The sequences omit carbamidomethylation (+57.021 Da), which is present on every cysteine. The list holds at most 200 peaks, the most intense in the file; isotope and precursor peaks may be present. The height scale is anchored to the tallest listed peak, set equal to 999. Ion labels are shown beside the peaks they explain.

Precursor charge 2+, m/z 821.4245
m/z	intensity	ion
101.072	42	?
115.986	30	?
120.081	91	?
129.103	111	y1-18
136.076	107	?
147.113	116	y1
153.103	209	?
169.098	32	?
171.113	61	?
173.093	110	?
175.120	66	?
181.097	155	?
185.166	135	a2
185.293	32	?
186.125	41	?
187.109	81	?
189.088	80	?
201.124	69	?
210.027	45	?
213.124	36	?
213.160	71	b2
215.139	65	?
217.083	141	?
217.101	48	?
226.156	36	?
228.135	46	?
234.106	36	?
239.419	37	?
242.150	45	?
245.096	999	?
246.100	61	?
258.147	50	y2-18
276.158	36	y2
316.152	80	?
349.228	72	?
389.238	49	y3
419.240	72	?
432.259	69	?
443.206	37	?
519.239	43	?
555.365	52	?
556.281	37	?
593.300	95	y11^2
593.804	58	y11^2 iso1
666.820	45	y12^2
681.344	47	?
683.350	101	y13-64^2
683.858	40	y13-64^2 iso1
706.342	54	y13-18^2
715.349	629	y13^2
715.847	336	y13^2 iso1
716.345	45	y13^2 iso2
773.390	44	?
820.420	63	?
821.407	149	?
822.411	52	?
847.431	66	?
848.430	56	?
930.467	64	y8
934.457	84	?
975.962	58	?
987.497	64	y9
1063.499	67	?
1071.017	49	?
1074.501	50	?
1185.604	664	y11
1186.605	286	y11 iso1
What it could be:
- VLPM(+15.99)PTGPSLEDIEK [almost certain, 99%]
Modifications: oxidation on M4
Calculated mass: 1640.8331 Da
Mass error: +0.8 ppm
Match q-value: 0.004
Measured neutral mass: 1640.834 Da
Another precursor seems to contribute: SEVASGEQPKDTGIESGGSDVGSLR (3+, m/z 821.39): y1 175.120 | b2 217.083 | b3 316.152 | y4 432.259 | y9 847.431 | y10 934.457 | y11 1063.499

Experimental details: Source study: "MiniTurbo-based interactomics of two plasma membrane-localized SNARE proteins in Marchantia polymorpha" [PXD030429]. Organism of origin: Marchantia polymorpha. The peptides come from proteins digested with trypsin. These are HCD spectra acquired on Q Exactive.